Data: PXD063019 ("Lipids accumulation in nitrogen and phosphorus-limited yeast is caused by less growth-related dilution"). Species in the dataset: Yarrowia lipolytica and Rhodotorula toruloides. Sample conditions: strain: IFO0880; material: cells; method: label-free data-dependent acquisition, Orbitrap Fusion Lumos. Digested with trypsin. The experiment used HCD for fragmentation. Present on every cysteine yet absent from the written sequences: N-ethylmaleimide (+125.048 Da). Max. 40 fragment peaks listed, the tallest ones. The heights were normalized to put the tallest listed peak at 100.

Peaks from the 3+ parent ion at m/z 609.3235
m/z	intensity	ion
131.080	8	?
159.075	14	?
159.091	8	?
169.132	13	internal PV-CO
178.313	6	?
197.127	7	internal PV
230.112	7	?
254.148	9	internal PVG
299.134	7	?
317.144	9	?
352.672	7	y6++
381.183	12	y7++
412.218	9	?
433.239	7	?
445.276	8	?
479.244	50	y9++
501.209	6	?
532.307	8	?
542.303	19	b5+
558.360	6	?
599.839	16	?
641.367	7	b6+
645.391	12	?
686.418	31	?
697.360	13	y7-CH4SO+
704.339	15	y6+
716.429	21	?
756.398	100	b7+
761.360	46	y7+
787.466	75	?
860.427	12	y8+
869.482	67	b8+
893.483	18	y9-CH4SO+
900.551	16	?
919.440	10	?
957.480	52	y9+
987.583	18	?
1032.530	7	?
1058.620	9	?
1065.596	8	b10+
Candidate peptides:
- RTGNIVDIPVGPDM(+15.99)LGR, probability 90%
PTMs: oxidation on M14
Precursor mass error: -1.6 ppm
Intensity explained: 59%
Bond coverage: 7 of 16
Order taken from the database: R1-I5, P12-R17
Another precursor seems to contribute: SAASLTGALGGALK (2+, m/z 608.85): b2+ 159.075, b3+ 230.112, b4+ 317.144, y5+ 445.276, y6+ 558.360, y8+ 686.418, y9+ 787.466, y10+ 900.551, y11+ 987.583, y12+ 1058.620